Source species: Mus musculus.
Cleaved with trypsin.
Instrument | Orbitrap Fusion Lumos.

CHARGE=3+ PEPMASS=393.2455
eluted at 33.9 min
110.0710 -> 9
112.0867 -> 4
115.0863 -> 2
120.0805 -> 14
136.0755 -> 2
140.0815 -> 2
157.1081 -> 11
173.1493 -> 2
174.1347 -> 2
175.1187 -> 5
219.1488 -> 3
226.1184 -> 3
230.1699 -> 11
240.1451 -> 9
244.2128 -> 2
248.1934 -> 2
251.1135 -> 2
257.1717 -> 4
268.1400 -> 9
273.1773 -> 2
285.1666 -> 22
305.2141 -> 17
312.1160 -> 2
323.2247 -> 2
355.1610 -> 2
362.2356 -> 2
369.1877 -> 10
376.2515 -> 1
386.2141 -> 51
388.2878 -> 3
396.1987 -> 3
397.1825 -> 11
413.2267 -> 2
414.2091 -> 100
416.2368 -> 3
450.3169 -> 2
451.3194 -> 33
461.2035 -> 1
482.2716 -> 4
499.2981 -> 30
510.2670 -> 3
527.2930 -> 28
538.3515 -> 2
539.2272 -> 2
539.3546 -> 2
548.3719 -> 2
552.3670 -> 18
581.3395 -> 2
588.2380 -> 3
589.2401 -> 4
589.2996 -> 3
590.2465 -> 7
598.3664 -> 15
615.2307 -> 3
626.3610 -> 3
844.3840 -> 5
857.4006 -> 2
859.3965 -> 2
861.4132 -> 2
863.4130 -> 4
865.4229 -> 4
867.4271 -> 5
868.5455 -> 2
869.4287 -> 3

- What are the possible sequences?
  RQELVTK[+304.2071] - high

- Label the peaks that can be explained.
  414.2091 is b3; 386.2141 is a3; 451.3194 is y1; 499.2981 is a4; 527.2930 is b4; 285.1666 is b2; 552.3670 is y2; 305.2141 is whole tag; 598.3664 is a5; 397.1825 is b3-17; 268.1400 is b2-17; 112.0867 is immonium R-17; 257.1717 is a2; 626.3610 is b5; 396.1987 is b3-18; 510.2670 is b4-17

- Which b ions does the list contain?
  b2, b3, b4 and b5.

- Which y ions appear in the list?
  y1 and y2.

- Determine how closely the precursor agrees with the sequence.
  The theoretical value, m/z 393.2456, yields a relative error of -0.4 ppm.